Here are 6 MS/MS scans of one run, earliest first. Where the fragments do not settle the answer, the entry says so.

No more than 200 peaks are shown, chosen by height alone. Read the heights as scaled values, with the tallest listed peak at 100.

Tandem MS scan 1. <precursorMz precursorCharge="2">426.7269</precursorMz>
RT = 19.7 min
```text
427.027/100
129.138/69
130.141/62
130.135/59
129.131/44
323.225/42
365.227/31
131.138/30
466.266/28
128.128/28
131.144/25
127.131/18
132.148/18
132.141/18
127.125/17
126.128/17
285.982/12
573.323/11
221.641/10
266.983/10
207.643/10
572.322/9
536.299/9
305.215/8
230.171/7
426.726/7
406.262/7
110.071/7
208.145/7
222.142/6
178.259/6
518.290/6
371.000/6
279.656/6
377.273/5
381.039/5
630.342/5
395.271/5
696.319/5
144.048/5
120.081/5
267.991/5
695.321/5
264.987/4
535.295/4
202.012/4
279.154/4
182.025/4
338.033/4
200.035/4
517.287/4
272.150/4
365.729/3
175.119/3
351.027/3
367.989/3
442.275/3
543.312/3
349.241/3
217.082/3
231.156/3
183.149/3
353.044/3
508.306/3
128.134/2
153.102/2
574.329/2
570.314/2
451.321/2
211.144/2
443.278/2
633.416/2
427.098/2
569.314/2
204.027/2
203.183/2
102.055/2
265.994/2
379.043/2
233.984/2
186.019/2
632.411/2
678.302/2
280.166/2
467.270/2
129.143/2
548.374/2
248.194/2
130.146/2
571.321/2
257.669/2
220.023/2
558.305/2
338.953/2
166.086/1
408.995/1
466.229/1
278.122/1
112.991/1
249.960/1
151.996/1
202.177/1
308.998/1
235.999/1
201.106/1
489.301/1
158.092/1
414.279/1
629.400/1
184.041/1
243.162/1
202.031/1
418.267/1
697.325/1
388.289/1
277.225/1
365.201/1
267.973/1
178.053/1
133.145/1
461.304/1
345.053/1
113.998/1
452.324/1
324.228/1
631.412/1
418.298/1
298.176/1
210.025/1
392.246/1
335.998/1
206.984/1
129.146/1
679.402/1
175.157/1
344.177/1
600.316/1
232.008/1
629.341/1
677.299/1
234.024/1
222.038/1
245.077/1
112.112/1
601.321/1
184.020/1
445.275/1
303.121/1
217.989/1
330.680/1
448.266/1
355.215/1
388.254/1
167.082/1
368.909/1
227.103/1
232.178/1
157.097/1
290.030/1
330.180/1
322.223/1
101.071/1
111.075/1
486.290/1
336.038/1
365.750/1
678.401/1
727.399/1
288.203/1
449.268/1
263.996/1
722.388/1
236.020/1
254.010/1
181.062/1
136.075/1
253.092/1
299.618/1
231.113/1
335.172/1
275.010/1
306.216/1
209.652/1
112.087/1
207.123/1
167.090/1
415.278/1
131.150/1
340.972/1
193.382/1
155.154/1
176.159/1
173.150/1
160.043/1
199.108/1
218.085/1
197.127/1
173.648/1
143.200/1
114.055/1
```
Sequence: none found

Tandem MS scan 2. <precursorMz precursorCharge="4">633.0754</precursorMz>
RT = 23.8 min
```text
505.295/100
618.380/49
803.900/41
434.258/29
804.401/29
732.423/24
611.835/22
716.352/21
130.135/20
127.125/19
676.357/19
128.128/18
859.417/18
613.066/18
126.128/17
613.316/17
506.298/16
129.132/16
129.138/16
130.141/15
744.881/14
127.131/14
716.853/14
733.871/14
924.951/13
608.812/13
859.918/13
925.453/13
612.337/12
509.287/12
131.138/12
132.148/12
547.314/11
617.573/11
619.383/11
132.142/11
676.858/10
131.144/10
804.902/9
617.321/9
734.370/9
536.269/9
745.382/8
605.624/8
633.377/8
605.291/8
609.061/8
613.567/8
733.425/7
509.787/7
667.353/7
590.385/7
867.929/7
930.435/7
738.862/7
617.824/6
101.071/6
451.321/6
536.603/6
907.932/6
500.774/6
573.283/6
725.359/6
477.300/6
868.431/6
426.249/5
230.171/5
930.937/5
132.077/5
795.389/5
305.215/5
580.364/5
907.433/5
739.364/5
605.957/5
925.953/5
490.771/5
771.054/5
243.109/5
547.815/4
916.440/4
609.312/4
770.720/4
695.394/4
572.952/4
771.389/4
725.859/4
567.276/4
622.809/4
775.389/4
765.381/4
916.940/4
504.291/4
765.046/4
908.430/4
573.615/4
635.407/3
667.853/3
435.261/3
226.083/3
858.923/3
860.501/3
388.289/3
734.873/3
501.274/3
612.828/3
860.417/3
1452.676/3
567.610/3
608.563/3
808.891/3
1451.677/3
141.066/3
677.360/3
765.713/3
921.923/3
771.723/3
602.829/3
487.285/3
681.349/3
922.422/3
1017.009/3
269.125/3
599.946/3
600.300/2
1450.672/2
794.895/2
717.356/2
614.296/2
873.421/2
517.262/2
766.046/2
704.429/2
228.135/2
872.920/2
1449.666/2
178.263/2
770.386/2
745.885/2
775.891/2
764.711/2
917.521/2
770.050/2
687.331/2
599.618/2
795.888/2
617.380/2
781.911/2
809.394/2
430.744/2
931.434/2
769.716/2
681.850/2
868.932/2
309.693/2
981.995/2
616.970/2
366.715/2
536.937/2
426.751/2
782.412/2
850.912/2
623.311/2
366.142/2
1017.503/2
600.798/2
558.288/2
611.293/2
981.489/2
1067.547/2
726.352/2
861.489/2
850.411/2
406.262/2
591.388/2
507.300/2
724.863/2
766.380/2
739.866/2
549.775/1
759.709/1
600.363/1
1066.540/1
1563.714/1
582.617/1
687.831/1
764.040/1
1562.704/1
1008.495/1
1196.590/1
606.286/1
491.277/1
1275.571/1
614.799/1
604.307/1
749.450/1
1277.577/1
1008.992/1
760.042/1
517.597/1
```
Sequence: unidentified

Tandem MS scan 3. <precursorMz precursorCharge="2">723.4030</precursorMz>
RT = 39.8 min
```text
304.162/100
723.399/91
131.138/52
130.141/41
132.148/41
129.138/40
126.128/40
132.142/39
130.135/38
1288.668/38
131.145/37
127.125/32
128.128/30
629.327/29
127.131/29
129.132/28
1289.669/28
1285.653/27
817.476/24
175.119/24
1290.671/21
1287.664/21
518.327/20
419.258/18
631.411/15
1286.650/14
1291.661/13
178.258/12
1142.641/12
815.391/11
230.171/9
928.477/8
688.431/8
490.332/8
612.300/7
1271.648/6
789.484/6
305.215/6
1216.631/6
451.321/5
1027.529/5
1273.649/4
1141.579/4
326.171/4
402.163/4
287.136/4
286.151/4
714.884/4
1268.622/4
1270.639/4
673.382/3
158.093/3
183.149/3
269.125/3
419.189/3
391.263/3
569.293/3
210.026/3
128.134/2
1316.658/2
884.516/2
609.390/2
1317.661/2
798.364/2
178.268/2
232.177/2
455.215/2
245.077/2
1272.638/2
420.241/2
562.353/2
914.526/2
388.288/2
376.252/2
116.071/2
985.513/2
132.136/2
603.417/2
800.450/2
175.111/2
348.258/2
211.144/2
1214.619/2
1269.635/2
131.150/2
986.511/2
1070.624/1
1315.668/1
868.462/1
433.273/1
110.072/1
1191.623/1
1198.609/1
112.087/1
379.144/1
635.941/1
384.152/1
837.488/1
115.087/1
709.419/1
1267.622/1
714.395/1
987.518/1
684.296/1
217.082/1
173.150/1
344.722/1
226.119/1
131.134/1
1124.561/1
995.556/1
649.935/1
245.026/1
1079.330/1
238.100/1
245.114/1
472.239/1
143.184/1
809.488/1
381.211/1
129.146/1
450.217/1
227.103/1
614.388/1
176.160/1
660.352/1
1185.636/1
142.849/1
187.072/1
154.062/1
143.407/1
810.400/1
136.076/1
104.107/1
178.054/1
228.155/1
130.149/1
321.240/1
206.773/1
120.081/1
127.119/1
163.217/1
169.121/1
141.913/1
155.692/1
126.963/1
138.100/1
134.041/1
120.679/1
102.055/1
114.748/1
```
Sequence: no confident match

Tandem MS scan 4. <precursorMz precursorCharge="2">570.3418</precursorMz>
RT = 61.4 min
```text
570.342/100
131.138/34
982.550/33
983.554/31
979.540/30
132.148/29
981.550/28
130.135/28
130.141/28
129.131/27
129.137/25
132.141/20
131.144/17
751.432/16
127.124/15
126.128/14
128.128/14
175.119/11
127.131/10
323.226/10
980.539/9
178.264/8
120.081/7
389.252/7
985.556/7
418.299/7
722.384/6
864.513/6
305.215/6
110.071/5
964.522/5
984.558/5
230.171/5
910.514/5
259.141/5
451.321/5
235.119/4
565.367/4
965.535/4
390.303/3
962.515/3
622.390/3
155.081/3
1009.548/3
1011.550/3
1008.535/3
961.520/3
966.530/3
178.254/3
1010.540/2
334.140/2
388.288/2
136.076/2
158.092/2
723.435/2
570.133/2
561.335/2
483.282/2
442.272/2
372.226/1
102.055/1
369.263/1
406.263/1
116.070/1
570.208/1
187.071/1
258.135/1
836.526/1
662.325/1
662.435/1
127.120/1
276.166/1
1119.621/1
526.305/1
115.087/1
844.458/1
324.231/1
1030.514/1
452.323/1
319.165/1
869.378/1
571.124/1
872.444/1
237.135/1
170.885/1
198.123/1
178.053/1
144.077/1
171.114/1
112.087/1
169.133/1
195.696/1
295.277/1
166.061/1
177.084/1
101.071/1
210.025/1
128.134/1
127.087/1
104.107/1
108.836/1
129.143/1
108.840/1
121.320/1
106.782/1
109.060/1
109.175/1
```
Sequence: unassigned

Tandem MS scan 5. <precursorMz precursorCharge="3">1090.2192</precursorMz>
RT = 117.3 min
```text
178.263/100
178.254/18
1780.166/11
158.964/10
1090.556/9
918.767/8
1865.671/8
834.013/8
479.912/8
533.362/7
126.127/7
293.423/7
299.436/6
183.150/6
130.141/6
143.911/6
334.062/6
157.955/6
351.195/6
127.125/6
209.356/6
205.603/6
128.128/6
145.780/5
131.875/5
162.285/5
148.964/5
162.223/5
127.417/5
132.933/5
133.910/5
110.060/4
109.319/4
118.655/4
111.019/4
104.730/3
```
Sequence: unassigned

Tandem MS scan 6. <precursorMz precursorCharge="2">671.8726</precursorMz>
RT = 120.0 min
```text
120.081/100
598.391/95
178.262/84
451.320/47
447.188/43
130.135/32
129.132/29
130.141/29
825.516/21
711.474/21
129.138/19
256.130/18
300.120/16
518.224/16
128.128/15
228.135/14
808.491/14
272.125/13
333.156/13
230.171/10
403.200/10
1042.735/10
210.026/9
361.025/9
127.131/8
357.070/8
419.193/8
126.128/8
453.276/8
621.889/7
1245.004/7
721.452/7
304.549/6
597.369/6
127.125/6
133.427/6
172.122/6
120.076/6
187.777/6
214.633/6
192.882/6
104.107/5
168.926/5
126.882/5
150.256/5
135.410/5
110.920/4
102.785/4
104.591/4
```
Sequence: no reliable match

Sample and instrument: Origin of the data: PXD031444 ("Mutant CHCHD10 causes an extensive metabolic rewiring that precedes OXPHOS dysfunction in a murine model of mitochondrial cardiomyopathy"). The biological source of the sample is Mus musculus. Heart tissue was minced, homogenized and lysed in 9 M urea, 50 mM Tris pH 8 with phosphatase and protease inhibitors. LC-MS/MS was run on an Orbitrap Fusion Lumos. Sample details: material: heart. The proteins underwent trypsin digestion. Fragmentation was carried out by HCD, with Orbitrap Fusion Lumos as the instrument.